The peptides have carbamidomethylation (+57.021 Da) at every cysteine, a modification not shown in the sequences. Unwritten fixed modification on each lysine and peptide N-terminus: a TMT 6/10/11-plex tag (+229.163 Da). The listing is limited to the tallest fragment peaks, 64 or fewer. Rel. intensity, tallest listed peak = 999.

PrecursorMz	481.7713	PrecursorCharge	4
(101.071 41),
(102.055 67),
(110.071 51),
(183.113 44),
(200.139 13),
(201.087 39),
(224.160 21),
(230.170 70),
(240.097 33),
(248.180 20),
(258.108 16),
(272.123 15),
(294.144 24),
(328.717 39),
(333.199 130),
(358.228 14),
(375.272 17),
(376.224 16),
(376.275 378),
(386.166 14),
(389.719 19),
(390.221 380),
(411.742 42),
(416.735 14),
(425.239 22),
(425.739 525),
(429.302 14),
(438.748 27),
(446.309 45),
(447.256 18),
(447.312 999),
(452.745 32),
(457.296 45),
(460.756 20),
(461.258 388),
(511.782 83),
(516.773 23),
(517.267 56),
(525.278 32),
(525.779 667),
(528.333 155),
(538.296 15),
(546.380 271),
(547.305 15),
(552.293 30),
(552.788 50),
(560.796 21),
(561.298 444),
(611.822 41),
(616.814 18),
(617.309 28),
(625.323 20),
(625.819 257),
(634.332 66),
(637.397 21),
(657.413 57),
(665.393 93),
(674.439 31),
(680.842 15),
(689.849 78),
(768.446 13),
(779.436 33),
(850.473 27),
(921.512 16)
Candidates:
1. GAVAHNAAEAEQVAK, probability 99%
Molecular formula: C77[13C]8H140N22[15N]2O26
Monoisotopic mass: 1923.0580 Da
Backbone bonds with an ion: 13 of 14
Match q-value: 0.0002
Protein: Succinate--CoA ligase [ADP-forming] subunit beta, mitochondrial (CTHT_0005390, G0RY46)
Organism: Chaetomium thermophilum
Observed mass: 1923.056 Da
Explained peaks: 101.071 = imm(Q) | 102.055 = imm(E) | 110.071 = imm(H) | 201.087 = internal-AE | 224.160 = y2(2+) | 230.170 = whole tag | 240.097 = internal-EQ-H2O | 258.108 = internal-EQ | 272.123 = internal-AAE | 333.199 = b5(2+) | 358.228 = b2 | 376.275 = y1 | 386.166 = internal-NAAE | 390.221 = b6(2+) | 416.735 = b7-H2O(2+) | 425.739 = b7(2+) | 429.302 = a3 | 447.312 = y2 | 452.745 = b8-NH3(2+) | 457.296 = b3 | 461.258 = b8(2+) | 516.773 = b9-H2O(2+) | 517.267 = b9-NH3(2+) | 525.779 = b9(2+) | 528.333 = b4 | 546.380 = y3 | 552.293 = b10-H2O(2+) | 552.788 = b10-NH3(2+) | 561.298 = b10(2+) | 616.814 = b11-H2O(2+) | 617.309 = b11-NH3(2+) | 625.819 = b11(2+) | 637.397 = a5 | 657.413 = y4-NH3 | 665.393 = b5 | 674.439 = y4 | 680.842 = b12-H2O(2+) | 689.849 = b12(2+) | 779.436 = b6 | 850.473 = b7 | 921.512 = b8

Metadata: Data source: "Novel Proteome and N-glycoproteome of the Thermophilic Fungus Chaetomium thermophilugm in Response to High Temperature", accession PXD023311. Taxon: Thermochaetoides thermophila. The sample: strain: CGMCC 3.17990; material: mycelium; medium: CCM medium; time: 3 days growth; temperature: 30, 50 and 55 °C mixed in one TMT set; fraction: 9. Cleavage enzyme: trypsin. The fragmentation method was HCD, and the measurements were made on Q Exactive Plus.